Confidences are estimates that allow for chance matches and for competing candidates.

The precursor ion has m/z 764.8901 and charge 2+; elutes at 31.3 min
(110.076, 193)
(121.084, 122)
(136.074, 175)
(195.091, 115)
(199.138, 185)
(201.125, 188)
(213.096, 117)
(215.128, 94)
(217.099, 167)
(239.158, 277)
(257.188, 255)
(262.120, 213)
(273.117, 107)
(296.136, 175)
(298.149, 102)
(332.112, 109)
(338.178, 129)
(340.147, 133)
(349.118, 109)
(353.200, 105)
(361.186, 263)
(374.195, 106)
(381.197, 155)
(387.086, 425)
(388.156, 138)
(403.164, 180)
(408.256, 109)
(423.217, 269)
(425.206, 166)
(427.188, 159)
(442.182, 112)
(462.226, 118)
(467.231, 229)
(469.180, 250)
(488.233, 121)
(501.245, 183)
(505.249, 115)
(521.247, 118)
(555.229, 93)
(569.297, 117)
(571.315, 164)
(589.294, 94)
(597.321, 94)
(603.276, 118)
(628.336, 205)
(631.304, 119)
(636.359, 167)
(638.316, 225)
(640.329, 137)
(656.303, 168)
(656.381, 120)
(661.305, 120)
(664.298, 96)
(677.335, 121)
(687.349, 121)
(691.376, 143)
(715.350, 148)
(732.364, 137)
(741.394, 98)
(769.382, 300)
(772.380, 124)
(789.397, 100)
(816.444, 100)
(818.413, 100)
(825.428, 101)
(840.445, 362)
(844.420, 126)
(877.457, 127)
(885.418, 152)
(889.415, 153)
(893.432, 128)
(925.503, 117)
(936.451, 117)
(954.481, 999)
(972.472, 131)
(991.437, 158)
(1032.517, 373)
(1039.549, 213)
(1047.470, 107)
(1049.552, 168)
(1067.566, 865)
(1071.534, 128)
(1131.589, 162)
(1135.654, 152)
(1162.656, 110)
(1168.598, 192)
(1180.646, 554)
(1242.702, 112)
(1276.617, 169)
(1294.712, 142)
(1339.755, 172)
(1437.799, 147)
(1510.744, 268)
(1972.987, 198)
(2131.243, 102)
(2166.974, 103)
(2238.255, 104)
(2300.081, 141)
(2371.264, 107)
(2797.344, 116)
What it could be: {"NFVASHIANILNSE": 0.99}
Formula: C67H105N19O22; Precursor error: -1.6 ppm; Bond coverage: 9 of 13; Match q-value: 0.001; Measured neutral mass: 1527.766 Da
Peak identities:
954.481,b9
1067.566,b10
1180.646,b11
840.445,b8
361.186,b3
638.316,b6-18
262.120,b2
1168.598,y11
501.245,b5-18
296.136,int. ASH
656.303,b6
1049.552,b10-18
691.376,b13^2
1294.712,b12
462.226,y4
936.451,b9-18
1162.656,b11-18
332.112,y3-17

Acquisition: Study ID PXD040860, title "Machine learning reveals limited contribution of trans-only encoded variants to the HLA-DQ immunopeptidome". Sample: Homo sapiens. No protease was used to prepare these peptides. The measurements were made on TripleTOF 5600.